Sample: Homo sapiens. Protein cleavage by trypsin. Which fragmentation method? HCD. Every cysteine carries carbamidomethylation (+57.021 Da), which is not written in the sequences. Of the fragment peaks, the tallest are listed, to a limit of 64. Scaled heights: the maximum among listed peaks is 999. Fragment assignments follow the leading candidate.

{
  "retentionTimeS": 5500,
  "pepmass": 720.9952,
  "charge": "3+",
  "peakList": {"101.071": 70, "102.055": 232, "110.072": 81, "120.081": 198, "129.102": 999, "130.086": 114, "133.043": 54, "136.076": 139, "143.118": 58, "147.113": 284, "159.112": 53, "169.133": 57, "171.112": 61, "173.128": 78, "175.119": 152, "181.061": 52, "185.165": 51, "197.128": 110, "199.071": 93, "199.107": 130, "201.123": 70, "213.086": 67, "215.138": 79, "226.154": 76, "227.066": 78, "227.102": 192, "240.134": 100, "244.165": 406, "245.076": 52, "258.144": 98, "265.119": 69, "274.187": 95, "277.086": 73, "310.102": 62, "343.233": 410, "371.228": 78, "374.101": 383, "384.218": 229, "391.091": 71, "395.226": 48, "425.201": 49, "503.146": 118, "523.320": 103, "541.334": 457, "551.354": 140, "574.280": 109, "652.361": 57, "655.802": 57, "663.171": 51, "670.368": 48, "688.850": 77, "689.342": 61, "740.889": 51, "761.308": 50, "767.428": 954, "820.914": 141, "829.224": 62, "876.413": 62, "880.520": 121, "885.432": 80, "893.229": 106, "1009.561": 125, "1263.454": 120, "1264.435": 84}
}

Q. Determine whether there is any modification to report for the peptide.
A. Yes, the following: oxidation on M3.

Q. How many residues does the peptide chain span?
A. Its length is 18 residues.

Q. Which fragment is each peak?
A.
147.113	y1
343.233	y3
541.334	y5
767.428	y7
384.218	y7++
880.520	y8
1009.561	y9
740.889	y13++
820.914	y14++
885.432	y15++
245.076	b2
129.102	y1-H2O
130.086	y1-NH3
523.320	y5-H2O
652.361	y6-H2O
227.066	b2-H2O
374.101	b3-H2O
503.146	b4-H2O
663.171	b5-H2O
893.229	b7-H2O
1263.454	b10-H2O
1264.435	b10-NH3
102.055	a1
169.133	int PV-CO
171.112	int PT-CO
197.128	int PV
199.107	int PT
227.102	int PE
240.134	int KE-H2O
258.144	int KE
277.086	int M(ox)E
371.228	int LKE
391.091	int CDD
395.226	int PTPV
425.201	int PEPT
133.043	Imm-C(cam)

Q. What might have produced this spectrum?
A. EDM(ox)ECDDLKELPEPTPVK - 0.98

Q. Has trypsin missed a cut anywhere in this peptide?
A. The chain stayed uncut after K9, which makes 1.

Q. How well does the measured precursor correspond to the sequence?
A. +1.6 ppm, based on a calculated m/z of 720.9940.

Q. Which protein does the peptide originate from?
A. Bromodomain adjacent to zinc finger domain protein 1A (BAZ1A, Q9NRL2), residues 400 to 417.

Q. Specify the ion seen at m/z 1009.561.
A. For m/z 1009.561, the assignment is y9: the last 9 residues (ELPEPTPVK), charge 1+.